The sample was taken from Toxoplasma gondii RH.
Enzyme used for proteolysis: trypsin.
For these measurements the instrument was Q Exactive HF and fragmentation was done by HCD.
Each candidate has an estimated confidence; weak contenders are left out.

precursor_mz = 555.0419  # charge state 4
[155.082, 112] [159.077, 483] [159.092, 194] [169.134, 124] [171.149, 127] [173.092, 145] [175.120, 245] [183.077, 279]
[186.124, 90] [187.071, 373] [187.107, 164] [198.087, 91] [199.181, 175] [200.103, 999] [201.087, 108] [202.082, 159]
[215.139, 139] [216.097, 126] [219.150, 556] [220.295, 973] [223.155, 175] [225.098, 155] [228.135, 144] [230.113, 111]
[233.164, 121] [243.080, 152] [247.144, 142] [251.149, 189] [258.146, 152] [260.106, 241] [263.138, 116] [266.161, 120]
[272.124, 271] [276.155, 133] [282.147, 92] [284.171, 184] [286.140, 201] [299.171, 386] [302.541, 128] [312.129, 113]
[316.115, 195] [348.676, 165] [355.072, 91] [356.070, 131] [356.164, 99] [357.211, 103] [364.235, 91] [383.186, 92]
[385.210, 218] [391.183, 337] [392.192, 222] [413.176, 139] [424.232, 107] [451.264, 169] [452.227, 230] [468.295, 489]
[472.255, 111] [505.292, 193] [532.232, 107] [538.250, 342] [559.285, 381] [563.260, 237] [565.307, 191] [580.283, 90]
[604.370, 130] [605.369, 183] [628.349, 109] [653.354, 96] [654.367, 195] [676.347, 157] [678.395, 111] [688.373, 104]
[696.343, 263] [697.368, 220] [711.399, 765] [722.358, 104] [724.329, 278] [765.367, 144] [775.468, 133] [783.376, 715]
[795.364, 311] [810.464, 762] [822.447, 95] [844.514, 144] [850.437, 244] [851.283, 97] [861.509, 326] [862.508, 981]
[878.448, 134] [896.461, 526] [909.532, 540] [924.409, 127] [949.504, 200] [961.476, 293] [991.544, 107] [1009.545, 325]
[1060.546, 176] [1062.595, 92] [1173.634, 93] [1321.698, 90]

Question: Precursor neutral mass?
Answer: 2216.138 Da, from (m/z − 1.00728) × 4.

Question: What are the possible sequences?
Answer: MQSNLHILGDVLLSHSSTHK
How sure: 99%

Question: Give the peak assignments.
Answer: 783.376: y7, 896.461: y8, 559.285: y5, 1009.545: y9, 696.343: y6, 260.106: b2, 392.192: y7++, 697.368: y13++, 284.171: y2, 348.676: y6++, 243.080: b2-NH3, 765.367: y7-H2O, 878.448: y8-H2O, 266.161: y2-H2O, 472.255: y4, 991.544: y9-H2O, 688.373: y13-H2O++, 356.164: b6++, 653.354: y18+++, 822.447: y15++, 383.186: y7-H2O++, 1321.698: b12